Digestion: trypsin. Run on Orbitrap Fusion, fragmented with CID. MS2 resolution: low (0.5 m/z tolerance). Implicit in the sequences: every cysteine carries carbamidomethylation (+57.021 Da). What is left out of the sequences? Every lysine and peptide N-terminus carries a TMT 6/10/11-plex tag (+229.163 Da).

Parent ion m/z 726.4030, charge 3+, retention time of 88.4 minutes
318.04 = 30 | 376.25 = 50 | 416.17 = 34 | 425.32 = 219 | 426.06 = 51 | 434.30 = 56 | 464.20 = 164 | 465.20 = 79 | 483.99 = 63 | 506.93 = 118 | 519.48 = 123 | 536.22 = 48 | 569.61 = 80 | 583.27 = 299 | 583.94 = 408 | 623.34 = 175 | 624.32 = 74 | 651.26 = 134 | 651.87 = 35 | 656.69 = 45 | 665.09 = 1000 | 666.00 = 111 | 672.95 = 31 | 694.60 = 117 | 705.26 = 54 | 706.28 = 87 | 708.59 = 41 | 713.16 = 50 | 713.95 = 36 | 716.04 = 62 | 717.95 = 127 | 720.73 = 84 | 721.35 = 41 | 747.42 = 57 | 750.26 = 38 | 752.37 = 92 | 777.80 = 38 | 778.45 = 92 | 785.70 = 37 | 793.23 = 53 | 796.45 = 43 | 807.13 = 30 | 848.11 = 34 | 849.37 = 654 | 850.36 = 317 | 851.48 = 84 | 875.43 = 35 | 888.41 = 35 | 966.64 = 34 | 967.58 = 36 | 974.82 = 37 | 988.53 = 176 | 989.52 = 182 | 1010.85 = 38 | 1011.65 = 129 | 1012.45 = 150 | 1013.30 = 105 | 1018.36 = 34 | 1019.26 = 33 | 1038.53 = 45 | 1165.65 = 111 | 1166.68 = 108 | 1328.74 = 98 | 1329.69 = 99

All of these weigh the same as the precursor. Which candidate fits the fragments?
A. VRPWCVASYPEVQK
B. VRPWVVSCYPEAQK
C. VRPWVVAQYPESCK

The answer is C. Matched b and y ion counts: 3 for A, 5 for B and 19 for C.

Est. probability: 99%
Peak labels: 665.09 [b9^2+], 849.37 [y5], 850.36 [y5 13C], 583.27 [b8^2+], 425.32 [y5^2+ or b5-H2O^2+], 623.34 [y3], 1012.45 [y6], 519.48 [b7^2+], 506.93 [y6^2+], 1165.65 [b8], 1013.30 [y6 13C], 1329.69 [b9 13C], 1328.74 [b9], 752.37 [y4], 720.73 [precursor-H2O^3+], 624.32 [y3 13C], 434.30 [b5^2+], 705.26 [y10^2+], 376.25 [y1], 536.22 [y2], 966.64 [b6]